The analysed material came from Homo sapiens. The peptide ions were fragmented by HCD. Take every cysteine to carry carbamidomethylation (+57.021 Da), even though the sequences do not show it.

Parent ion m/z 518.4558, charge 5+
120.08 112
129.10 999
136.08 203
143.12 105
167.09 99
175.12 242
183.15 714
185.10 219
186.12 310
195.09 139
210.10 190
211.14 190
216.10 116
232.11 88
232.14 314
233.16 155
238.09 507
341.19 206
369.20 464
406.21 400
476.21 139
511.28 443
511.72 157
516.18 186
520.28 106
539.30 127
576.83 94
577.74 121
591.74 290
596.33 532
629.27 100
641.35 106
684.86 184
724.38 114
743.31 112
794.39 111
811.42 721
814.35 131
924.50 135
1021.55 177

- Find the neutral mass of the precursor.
  Take the m/z, subtract 1.00728, multiply what remains by 5, and you get 2587.243 Da.

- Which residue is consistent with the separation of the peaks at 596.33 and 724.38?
  Gap: 128.05 | Match: glutamine (Q) | Residue mass: 128.06

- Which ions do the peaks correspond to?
  175.12: y1, 232.14: y2, 369.20: y3, 185.10: y3++, 539.30: y5, 596.33: y6, 724.38: y7, 811.42: y8, 406.21: y8++, 924.50: y9, 1021.55: y10, 511.28: y10++, 341.19: y10+++, 238.09: b2, 516.18: b4, 629.27: b5, 743.31: b6, 814.35: b7, 476.21: b8++, 511.72: b9++, 591.74: b10++, 794.39: y8-NH3, 210.10: a2, 167.09: int HG-CO, 183.15: int PI-CO, 186.12: int GK, 195.09: int HG, 211.14: int PI, 216.10: int SQ, 136.08: imm. Y

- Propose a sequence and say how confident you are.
  (carb)-GHYDINAHACVTGKPISQGGIHGR
Confidence: very high, 99%

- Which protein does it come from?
  Glutamate dehydrogenase 2, mitochondrial (GLUD2, P49448), residues 245 to 268 (other genes whose proteins hold it: 1).